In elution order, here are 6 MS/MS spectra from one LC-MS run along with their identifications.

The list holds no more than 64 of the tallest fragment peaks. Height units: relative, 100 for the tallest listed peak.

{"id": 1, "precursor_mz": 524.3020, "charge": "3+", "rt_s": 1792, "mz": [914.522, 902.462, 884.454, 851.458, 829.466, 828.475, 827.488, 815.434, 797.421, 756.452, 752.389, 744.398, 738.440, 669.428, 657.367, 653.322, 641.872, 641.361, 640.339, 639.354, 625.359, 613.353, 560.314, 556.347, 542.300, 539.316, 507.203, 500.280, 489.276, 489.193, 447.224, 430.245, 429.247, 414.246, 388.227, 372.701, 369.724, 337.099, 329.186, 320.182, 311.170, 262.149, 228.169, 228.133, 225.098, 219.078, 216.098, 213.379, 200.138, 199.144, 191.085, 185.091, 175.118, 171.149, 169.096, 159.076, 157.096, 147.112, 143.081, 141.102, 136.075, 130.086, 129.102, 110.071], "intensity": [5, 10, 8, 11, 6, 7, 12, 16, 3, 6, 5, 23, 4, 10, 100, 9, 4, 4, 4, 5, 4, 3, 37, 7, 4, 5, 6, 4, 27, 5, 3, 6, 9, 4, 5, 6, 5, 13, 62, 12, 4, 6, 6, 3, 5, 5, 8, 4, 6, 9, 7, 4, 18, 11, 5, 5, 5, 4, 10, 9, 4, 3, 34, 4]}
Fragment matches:
- y1+, 175.12
- y3+, 388.23
- y4+, 489.28
- y5+, 560.31
- y6+, 657.37
- y6++, 329.19
- y7+, 744.40
- y7++, 372.70
- y8+, 815.43
- y9+, 902.46
- b2+, 228.17
- b5+, 556.35
- b6+, 669.43
- b7+, 756.45
- b8+, 827.49
- b8++, 414.25
- b9+, 914.52
- y5-H2O+, 542.30
- y6-H2O+, 639.35
- y6-NH3+, 640.34
- y6-H2O++, 320.18
- y8-H2O+, 797.42
- y9-H2O+, 884.45
- b5-NH3+, 539.32
- b7-H2O+, 738.44
- b7-H2O++, 369.72
- internal PA-CO, 141.10
- internal SP-CO, 157.10
- internal SA, 159.08
- internal PA, 169.10
- internal SP, 185.09
- internal NI-CO, 200.14
- internal TN, 216.10
- internal NI, 228.13
Interpretation: VKITNISASPATNVR
Assignment confidence: 98%
Molecular formula: C67H119N21O22; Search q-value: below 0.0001; Order not shown by the fragments: V1-K2, I3-N5, N13-V14

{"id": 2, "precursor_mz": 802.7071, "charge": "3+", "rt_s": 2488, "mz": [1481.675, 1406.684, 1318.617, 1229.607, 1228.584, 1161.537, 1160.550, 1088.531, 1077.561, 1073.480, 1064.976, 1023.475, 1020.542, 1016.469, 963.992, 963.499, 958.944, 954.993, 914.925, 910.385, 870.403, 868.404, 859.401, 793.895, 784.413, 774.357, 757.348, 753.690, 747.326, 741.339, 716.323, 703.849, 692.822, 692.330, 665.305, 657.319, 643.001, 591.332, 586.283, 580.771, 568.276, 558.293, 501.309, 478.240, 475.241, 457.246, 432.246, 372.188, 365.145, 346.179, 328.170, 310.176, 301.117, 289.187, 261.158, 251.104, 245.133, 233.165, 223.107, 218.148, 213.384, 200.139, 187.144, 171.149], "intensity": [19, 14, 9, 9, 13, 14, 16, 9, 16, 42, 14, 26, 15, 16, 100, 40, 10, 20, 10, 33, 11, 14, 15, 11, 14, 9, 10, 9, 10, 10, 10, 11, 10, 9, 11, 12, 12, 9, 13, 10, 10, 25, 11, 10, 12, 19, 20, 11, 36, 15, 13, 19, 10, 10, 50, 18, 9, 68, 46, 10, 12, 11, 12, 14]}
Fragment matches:
- y6+, 747.33
- y7+, 910.39
- y8+, 1023.48
- y9+, 1160.55
- y9++, 580.77
- y11+, 1318.62
- y12+, 1481.68
- y12++, 741.34
- y14++, 859.40
- y16++, 958.94
- y17++, 1016.47
- y19+++, 753.69
- b2+, 261.16
- b9+, 1088.53
- b12++, 692.33
- b18++, 1073.48
- y3-H2O+, 372.19
- y15-NH3++, 914.93
- b11-H2O+, 1228.58
- b18-NH3++, 1064.98
- a2+, 233.17
- internal NDA, 301.12
Interpretation: FLNDAQHVYSAHLYNENENK
Assignment confidence: 99%
Molecular formula: C106H152N30O35; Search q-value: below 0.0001; Order not shown by the fragments: A5-Q6, H7-V8, S10-A11, N15-E18, N19-K20

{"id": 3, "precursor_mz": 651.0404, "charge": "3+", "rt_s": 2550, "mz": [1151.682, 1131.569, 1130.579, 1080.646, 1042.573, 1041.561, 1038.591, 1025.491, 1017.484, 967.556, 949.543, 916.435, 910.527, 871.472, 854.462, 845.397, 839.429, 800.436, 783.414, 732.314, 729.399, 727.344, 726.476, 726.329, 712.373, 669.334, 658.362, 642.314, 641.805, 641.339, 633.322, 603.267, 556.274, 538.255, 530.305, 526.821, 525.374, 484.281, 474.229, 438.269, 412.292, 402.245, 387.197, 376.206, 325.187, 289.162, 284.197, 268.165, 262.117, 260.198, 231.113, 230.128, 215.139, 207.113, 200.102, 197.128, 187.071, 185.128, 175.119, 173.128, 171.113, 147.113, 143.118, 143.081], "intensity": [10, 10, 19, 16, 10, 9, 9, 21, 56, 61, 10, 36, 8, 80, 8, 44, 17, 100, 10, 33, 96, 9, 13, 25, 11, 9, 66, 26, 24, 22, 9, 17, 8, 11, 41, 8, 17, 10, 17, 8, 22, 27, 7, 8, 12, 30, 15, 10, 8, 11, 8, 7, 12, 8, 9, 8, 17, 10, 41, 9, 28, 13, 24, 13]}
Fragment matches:
- y1+, 175.12
- y2+, 289.16
- y3+, 402.25
- y4+, 530.31
- y5+, 658.36
- y6+, 729.40
- y7+, 800.44
- y8+, 871.47
- b4+, 412.29
- b5+, 525.37
- b10+, 910.53
- b11+, 967.56
- b11++, 484.28
- b12+, 1080.65
- b13+, 1151.68
- y5-NH3+, 641.34
- y6-NH3+, 712.37
- y7-NH3+, 783.41
- b11-H2O+, 949.54
- internal AA, 143.08
- internal IA, 185.13
- internal AQ, 200.10
Interpretation: KIAVIGSGPSGLAAAQQLNR
Assignment confidence: 99%
Molecular formula: C84H147N27O26; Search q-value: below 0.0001; Order not shown by the fragments: K1-V4, G6-S10
Looks chimeric with: AVITALEESPDR [z=2] - b2+ 171.11, b3+ 284.20, y3+ 387.20, y4+ 474.23, y6+ 732.31, y7+ 845.40, y8+ 916.44, y9+ 1017.48

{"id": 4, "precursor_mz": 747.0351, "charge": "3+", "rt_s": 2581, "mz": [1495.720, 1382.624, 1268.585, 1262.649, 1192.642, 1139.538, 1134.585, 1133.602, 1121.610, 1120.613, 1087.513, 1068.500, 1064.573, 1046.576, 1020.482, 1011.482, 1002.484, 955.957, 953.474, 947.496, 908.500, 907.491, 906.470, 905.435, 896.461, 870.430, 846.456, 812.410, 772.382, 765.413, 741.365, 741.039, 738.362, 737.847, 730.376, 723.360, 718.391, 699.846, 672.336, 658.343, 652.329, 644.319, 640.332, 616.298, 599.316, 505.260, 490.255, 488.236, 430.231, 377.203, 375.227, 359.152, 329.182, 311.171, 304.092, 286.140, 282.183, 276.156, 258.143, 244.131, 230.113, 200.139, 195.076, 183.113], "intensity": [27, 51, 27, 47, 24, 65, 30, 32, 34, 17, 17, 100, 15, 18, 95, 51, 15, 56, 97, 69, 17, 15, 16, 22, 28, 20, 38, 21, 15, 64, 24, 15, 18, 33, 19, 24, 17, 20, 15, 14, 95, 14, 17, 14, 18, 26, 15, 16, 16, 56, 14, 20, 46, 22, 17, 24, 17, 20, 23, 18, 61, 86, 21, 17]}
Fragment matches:
- y2+, 276.16
- y3+, 377.20
- y4+, 505.26
- y5+, 652.33
- y6+, 765.41
- y7+, 896.46
- y8+, 953.47
- y9+, 1068.50
- y10+, 1139.54
- y11+, 1268.59
- y12+, 1382.62
- y13+, 1495.72
- y14++, 812.41
- y16++, 905.44
- y17++, 955.96
- y18++, 1020.48
- y19+++, 723.36
- b2+, 200.14
- b3+, 329.18
- b4+, 430.23
- b6+, 616.30
- b14++, 737.85
- y2-H2O+, 258.14
- y4-NH3+, 488.24
- y4-H2O++, 244.13
- y18-H2O++, 1011.48
- b2-NH3+, 183.11
- b3-H2O+, 311.17
- precursor-H2O+++, 741.04
- precursor-NH3+++, 741.37
Interpretation: AKETADKLNEADGMIFQTEK
Assignment confidence: 99%
Molecular formula: C95H155N25O35S; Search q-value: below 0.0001; Order not shown by the fragments: A5-D6, E19-K20
Looks chimeric with: TQESVTGSVLDVEK [z=2] - b2+ 230.11, y8+ 846.46, y10+ 1046.58, y11+ 1133.60, y12+ 1262.65

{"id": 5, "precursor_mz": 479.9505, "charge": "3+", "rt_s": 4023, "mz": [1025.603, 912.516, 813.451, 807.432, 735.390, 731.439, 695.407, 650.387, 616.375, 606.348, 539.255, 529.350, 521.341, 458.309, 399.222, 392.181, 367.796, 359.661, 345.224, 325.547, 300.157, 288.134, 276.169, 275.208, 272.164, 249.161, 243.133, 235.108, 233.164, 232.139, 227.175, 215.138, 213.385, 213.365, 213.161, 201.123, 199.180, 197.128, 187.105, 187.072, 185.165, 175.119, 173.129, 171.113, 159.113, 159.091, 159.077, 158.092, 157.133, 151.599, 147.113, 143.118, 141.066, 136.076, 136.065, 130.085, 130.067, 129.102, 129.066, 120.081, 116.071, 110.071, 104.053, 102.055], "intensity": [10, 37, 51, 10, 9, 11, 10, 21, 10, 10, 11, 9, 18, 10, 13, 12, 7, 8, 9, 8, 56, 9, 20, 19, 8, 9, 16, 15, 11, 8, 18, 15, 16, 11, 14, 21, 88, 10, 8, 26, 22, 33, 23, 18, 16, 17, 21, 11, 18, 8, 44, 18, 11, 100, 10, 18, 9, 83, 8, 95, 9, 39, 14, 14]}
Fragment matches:
- y1+, 147.11
- y2+, 275.21
- y4+, 521.34
- y5+, 650.39
- y6+, 813.45
- y7+, 912.52
- y8+, 1025.60
- b2+, 227.18
- y1-H2O+, 129.10
- y1-NH3+, 130.09
- a2+, 199.18
- internal IGE, 300.16
- internal VYE, 392.18
- internal GEIV, 399.22
- imm(E), 102.06
- imm(F), 120.08
- imm(Y), 136.08
Interpretation: IIGEIVYEVFKK
Assignment confidence: 99%
Molecular formula: C70H112N14O18; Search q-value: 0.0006; Order not shown by the fragments: G3-E4, V9-F10

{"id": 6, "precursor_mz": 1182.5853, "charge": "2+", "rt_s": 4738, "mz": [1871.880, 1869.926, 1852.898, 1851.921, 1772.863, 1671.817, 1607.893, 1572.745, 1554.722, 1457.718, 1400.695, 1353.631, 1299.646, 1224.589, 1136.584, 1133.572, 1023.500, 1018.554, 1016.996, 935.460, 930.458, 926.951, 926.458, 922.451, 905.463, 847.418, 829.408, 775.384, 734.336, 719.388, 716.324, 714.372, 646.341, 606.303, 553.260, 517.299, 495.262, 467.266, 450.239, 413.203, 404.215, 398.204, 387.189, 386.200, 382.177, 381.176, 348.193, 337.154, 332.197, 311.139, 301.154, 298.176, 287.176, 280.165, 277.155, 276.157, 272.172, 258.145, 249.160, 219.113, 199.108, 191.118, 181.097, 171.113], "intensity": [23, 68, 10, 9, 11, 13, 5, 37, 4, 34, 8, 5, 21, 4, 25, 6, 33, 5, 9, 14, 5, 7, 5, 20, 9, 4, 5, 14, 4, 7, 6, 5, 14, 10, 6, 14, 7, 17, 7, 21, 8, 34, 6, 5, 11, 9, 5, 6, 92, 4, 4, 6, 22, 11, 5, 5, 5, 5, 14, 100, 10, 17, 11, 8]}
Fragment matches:
- y2+, 276.16
- y3+, 404.22
- y4+, 517.30
- y5+, 646.34
- y6+, 775.38
- y7+, 922.45
- y8+, 1023.50
- y9+, 1136.58
- y10+, 1299.65
- y11+, 1400.70
- y12+, 1457.72
- y13+, 1572.75
- y14+, 1671.82
- y15+, 1772.86
- y16+, 1869.93
- y16++, 935.46
- y17++, 1017.00
- b2+, 219.11
- b3+, 332.20
- b4+, 495.26
- y2-H2O+, 258.15
- y3-H2O+, 386.20
- y3-NH3+, 387.19
- y13-H2O+, 1554.72
- y16-NH3+, 1852.90
- y16-H2O++, 926.46
- y16-NH3++, 926.95
- a2+, 191.12
- a4+, 467.27
- internal PT-CO, 171.11
- internal PT-H2O, 181.10
- internal PT, 199.11
- internal LY-CO, 249.16
- internal LY, 277.16
- internal PTV-H2O, 280.17
- internal PTV, 298.18
- internal ALY, 348.19
- internal PTVD, 413.20
Interpretation: FALYPTVDGTYLTFEELQEK
Assignment confidence: 99%
Molecular formula: C111H162N22O35; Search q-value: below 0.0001; Order not shown by the fragments: F1-A2, E19-K20

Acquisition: The sample comes from Maribacter sp. MAR_2009_72. Digestion: trypsin. Data were collected with HCD fragmentation on Q Exactive HF.